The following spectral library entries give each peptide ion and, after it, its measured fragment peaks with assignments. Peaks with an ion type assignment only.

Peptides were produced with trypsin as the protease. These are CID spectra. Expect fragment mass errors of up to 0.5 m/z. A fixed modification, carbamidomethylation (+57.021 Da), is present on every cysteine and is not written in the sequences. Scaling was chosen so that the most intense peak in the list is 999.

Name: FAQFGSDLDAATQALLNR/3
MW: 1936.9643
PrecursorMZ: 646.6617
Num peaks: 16
289.15 141 y2
402.18 402 y3
515.30 288 y4
526.85 117 b10^2
562.20 221 b11^2
586.29 229 y5
587.30 108 y5 iso1
593.29 105 y11^2
603.84 105 b12-18^2
638.28 192 b6
676.82 125 b13^2
712.44 999 b14^2
722.95 125 y14^2
769.00 708 b15^2
825.54 342 b16^2
1123.49 123 b11
Assignment confidence: 0.99

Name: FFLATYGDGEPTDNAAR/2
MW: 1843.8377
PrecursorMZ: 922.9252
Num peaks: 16
431.19 137 y4
562.31 169 b5-18
725.31 301 b6-18
726.37 141 b6-18 iso1
744.32 940 y7
745.29 286 y7 iso1
776.01 165 y15^2
873.25 430 y8
914.15 570 prec-18^2
930.40 171 y9
1045.40 202 y10
1101.49 324 b10
1102.47 999 y11
1103.43 221 y11 iso1
1265.45 273 y12
1366.52 169 y13
Assignment confidence: 0.99

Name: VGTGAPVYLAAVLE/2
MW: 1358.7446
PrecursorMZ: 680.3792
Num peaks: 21
261.05 373 y2
431.16 142 y4
502.23 260 y5
582.21 178 b7
615.38 275 y6
616.42 109 y6 iso1
671.41 761 prec-18^2
745.29 158 b8
778.40 161 y7
840.51 133 b9-18
858.53 233 b9
929.46 235 b10
930.55 108 b10 iso1
974.49 286 y9
975.46 174 y9 iso1
1000.55 263 b11
1001.54 118 b11 iso1
1081.57 161 b12-18
1099.62 999 b12
1100.56 470 b12 iso1
1212.64 211 b13
Assignment confidence: 0.99